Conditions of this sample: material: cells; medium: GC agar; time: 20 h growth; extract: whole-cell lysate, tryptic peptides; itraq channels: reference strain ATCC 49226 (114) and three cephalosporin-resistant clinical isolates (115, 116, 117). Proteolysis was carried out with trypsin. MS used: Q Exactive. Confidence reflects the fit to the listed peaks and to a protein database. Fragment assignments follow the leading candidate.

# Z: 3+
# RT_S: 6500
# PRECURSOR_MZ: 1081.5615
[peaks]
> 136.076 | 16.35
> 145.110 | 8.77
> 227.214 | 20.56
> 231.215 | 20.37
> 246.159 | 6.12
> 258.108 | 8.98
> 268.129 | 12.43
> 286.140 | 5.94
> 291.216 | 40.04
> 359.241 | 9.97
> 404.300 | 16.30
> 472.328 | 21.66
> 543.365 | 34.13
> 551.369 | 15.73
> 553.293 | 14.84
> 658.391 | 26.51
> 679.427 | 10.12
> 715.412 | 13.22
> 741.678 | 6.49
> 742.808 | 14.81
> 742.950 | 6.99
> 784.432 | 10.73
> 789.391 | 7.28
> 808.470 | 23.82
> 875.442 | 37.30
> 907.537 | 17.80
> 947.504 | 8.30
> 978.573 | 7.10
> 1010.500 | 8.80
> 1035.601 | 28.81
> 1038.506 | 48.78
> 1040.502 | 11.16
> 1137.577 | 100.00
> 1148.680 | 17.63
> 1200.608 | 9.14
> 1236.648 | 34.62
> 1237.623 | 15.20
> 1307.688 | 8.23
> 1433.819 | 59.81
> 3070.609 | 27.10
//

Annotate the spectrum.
[(136.076, "Y immonium"), (145.110, "cleaved tag"), (246.159, "b1"), (258.108, "internal-EQ"), (268.129, "internal-PST-H2O"), (286.140, "internal-PST"), (291.216, "y1"), (359.241, "b2"), (404.300, "y2"), (472.328, "b3"), (543.365, "b4"), (551.369, "y3"), (658.391, "b5"), (679.427, "y4"), (715.412, "b6"), (808.470, "y5"), (875.442, "b7"), (907.537, "y6"), (978.573, "y7"), (1035.601, "y8"), (1038.506, "b8"), (1137.577, "b9"), (1148.680, "y9"), (1236.648, "b10"), (1307.688, "b11"), (1433.819, "y12")]

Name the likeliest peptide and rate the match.
  (itraq4)-TLLAN(deam)GC(cam)YVVAEGANMPSTLGAVEQFIK(itraq4) - 99%

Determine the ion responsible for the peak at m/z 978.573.
m/z 978.573 is due to y7, that is, the last 7 residues (AVEQFIK), charge 1+.

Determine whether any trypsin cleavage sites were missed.
Missed sites: 0.

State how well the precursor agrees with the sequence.
Expected m/z 1081.5608; deviation +0.6 ppm.

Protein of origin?
Glutamate dehydrogenase (gdhA_1, A0AB74EEY7), residues 332 to 359.